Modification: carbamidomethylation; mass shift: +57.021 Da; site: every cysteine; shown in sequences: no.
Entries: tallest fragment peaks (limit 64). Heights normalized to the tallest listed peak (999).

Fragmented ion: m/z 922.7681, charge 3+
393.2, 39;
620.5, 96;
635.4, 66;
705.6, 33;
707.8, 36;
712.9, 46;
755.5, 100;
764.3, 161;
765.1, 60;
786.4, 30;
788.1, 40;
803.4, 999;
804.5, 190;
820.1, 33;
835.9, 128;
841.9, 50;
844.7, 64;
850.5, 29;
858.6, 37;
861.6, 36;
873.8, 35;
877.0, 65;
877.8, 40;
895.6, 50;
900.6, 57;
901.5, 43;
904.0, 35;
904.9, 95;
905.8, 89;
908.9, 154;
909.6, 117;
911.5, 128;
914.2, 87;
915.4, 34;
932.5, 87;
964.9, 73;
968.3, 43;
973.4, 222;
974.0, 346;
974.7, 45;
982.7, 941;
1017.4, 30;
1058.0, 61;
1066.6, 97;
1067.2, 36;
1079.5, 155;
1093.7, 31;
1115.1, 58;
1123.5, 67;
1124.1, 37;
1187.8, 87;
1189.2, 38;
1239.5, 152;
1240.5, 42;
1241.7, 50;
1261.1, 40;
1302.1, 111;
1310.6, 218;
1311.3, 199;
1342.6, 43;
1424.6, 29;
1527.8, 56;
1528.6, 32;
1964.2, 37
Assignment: AYHEQLSVAEITNACFEPANQMVK(ox), 99%
PTMs: oxidation on K24 | Molecular formula: C119H184N32O40S2 | Residues whose order the peaks leave open: A1-E10, P18-A19, M22-K24
Peaks accounted for:
393.2, 39 y3;
620.5, 96 y10^2;
635.4, 66 y5;
705.6, 33 unassigned;
707.8, 36 unassigned;
712.9, 46 y12^2;
755.5, 100 b14-18^2;
764.3, 161 b14^2;
765.1, 60 unassigned;
786.4, 30 y7-17;
788.1, 40 unassigned;
803.4, 999 y7;
804.5, 190 y7 iso1;
820.1, 33 y14^2;
835.9, 128 b15-17^2 or b15-18^2;
841.9, 50 unassigned;
844.7, 64 unassigned;
850.5, 29 unassigned;
858.6, 37 unassigned;
861.6, 36 unassigned;
873.8, 35 unassigned;
877.0, 65 unassigned;
877.8, 40 unassigned;
895.6, 50 unassigned;
900.6, 57 unassigned;
901.5, 43 unassigned;
904.0, 35 unassigned;
904.9, 95 unassigned;
905.8, 89 unassigned;
908.9, 154 b16-18^2;
909.6, 117 unassigned;
911.5, 128 unassigned;
914.2, 87 unassigned;
915.4, 34 unassigned;
932.5, 87 y8;
964.9, 73 unassigned;
968.3, 43 unassigned;
973.4, 222 b17-18^2;
974.0, 346 unassigned;
974.7, 45 unassigned;
982.7, 941 b17^2;
1017.4, 30 unassigned;
1058.0, 61 unassigned;
1066.6, 97 b19^2;
1067.2, 36 unassigned;
1079.5, 155 y9;
1093.7, 31 unassigned;
1115.1, 58 unassigned;
1123.5, 67 b20^2;
1124.1, 37 unassigned;
1187.8, 87 b21^2;
1189.2, 38 y21-18^2;
1239.5, 152 y10;
1240.5, 42 y10 iso1;
1241.7, 50 b11;
1261.1, 40 unassigned;
1302.1, 111 unassigned;
1310.6, 218 y11;
1311.3, 199 unassigned;
1342.6, 43 b12;
1424.6, 29 y12;
1527.8, 56 b14;
1528.6, 32 b14 iso1;
1964.2, 37 unassigned

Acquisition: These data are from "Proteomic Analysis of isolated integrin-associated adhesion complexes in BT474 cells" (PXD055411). The sample analysed here came from Homo sapiens. Conditions of this sample: strain: BT474; material: isolated integrin-associated adhesion complexes. MS/MS acquired on LTQ FT. Fragment m/z values are accurate only to about 0.5.